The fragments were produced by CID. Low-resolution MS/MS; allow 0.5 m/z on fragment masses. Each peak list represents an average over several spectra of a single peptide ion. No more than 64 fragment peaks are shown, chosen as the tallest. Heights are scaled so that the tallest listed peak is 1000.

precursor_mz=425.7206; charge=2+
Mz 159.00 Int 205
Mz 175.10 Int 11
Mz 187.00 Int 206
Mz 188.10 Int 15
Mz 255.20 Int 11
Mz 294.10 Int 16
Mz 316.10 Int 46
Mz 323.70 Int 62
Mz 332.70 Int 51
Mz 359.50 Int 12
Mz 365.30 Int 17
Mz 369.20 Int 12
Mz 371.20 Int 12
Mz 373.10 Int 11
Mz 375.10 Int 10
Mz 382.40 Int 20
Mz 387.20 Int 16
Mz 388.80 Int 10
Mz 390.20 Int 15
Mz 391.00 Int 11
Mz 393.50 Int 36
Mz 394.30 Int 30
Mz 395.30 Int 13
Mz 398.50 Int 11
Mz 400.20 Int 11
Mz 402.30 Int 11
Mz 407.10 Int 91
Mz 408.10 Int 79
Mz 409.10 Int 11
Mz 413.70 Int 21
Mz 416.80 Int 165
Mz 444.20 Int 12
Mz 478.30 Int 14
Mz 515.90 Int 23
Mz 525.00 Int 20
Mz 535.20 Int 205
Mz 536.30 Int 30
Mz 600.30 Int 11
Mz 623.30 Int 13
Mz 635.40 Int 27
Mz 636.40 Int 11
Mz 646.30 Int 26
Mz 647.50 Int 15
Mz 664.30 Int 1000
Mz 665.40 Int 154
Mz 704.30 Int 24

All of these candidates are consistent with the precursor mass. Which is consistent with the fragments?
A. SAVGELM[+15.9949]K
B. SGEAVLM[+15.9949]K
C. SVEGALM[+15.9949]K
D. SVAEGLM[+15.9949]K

C, i.e. SVEGALM[+15.9949]K. The counts of b and y ions that match are 7 for A, 5 for B, 12 for C and 9 for D.

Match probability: 99%
Assignments: y3 +LM[+15.9949]K at 407.10 | y5 +GA at 535.20 | y6 +E at 664.30 | y6 2+ at 332.70 | y7 2+ +V at 382.40 | b2 +SV at 187.00 | b3 +E at 316.10 | b7 at 704.30 | y6-H2O at 646.30 | y6-H2O 2+ at 323.70 | a2 at 159.00 | precursor-H2O 2+ at 416.80 | y5 iso1 at 536.30 | y6 iso1 at 665.40